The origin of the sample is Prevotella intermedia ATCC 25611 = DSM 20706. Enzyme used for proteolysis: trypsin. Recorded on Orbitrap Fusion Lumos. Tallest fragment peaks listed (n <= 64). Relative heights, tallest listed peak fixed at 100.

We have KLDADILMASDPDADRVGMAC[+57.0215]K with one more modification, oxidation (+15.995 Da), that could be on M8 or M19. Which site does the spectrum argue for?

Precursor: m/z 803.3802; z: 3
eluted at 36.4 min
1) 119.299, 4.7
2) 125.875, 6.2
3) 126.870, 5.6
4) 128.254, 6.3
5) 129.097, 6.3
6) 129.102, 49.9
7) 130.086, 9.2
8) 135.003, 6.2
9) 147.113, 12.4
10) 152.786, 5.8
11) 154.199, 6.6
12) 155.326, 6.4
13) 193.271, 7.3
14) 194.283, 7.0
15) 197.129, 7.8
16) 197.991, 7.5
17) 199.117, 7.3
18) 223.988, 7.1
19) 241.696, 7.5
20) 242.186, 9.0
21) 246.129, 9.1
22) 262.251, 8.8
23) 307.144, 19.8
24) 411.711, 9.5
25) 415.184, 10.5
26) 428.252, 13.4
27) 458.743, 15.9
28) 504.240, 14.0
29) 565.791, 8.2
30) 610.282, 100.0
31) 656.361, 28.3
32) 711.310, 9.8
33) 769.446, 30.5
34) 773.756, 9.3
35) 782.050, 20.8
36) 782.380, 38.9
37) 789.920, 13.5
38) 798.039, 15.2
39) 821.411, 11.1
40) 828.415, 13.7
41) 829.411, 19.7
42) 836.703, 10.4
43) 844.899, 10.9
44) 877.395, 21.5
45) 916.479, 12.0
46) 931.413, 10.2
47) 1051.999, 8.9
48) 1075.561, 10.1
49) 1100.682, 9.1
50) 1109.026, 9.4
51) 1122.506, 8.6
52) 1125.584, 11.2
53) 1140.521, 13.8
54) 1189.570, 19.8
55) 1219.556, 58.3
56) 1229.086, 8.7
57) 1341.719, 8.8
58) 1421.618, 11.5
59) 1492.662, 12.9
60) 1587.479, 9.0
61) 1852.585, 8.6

The evidence from y11++ at 610.282, b11 at 1189.570 and y11 at 1219.556 fits M8 and not M19. Position of the modification: M8. Written out: KLDADILM[+15.9949]ASDPDADRVGMAC[+57.0215]K.

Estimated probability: 99%
Annotation:
ion	m/z
y1-H2O	129.102
y1-NH3	130.086
y1	147.113
b2	242.186
y2	307.144
internal-LDAD	415.184
b4	428.252
b8++	458.743
y9++	504.240
y11++	610.282
b6	656.361
y13++	711.310
b7	769.446
precursor-CH4SO+++	782.050
precursor-CH4SO+++ isotope	782.380
y7	821.411
b8	916.479
y10	1122.506
b11-CH4SO	1125.584
y21++	1140.521
b11	1189.570
y11	1219.556
y13	1421.618
y14	1492.662